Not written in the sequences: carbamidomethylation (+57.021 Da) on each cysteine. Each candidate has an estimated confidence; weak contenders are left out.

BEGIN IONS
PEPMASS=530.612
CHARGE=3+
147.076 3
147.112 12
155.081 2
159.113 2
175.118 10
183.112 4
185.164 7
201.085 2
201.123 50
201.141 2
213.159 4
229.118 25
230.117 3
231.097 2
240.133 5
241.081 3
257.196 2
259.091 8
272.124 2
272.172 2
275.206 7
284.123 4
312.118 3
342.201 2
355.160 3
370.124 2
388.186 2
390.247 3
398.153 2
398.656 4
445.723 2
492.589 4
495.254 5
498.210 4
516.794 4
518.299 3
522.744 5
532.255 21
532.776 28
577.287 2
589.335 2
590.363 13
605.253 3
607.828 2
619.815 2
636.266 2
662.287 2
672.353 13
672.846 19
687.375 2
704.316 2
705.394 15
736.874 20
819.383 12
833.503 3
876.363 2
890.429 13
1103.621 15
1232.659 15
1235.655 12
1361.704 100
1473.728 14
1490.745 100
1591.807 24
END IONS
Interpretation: VEEEAAQKN(deam)MALKK
Conf.: 0.98
Mods: deamidation on N9
Chemical formula: C67H116N18O24S
Explained intensity: 67%
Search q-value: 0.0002
Protein match: Myosin-9 (MYH9, P35579)
Protein's organism: Homo sapiens
Neutral mass: 1588.814 Da
Residues the ladder does not order: A6-K8, M10-L12
Peak labels: y1 = 147.112, EA internal = 201.085, a2 = 201.123, b2 = 229.118, EE-CO internal = 231.097, EE-H2O internal = 241.081, y2-H2O = 257.196, EE internal = 259.091, EAA internal = 272.124, y2 = 275.206, y9 2+ = 516.794, y5 = 590.363, y11-H2O 2+ = 607.828, y12-H2O 2+ = 672.353, y12-NH3 2+ = 672.846, y6 = 705.394, y13-H2O 2+ = 736.874, y10 = 1103.621, y11 = 1232.659, y12 = 1361.704, y13-NH3 = 1473.728, y13 = 1490.745

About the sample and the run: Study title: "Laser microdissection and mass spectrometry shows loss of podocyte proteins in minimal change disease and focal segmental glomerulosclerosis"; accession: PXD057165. Taxon: Homo sapiens. Cleavage enzyme: trypsin. Acquired on Q Exactive.